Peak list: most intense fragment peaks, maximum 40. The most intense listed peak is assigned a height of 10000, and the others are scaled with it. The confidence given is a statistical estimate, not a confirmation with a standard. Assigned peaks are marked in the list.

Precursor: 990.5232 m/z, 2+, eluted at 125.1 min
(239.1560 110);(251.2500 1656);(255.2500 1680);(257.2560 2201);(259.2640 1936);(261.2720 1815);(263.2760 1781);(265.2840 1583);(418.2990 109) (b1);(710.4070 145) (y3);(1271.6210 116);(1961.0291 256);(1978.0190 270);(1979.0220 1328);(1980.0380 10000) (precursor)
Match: [+304.2071]-LTESC[+57.0215]FLDC[+57.0215]VK[+304.2071]
Chance of being right: 0.60
Also possible: -

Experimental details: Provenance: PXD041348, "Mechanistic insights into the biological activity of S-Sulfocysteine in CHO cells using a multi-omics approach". Derived from Cricetulus griseus. Experimental condition: run type: fraction series; strain: CHO-K1 GS; material: cells; extract: tryptic peptides, high pH reversed-phase fraction; fraction: fraction 3. Digestion of the proteins employed trypsin. Source instrument: timsTOF Pro.